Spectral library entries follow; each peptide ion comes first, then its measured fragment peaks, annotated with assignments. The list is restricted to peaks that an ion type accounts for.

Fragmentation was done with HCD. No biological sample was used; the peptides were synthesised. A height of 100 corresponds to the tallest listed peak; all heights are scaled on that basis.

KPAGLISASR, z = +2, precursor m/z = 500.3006
141.102 : 2% (internal PA-28)
169.097 : 3% (internal PA)
175.119 : 3% (y1)
208.144 : 2% (b2-18)
209.128 : 2% (b2-17)
226.119 : 2% (internal PAG)
226.155 : 13% (b2)
242.149 : 1% (internal AGL)
279.181 : 5% (b3-18)
297.192 : 4% (b3)
333.187 : 2% (y3)
339.203 : 4% (internal PAGL)
354.213 : 2% (b4)
420.220 : 8% (y4)
436.253 : 69% (y9^2)
452.287 : 2% (internal PAGLI)
467.297 : 6% (b5)
491.296 : 91% (precursor-18^2)
491.790 : 100% (precursor-17^2)
533.305 : 14% (y5)
580.385 : 3% (b6)
646.386 : 3% (y6)
703.408 : 17% (y7)
774.446 : 35% (y8)
825.483 : 2% (b9)
871.499 : 69% (y9)
Est. probability: 99%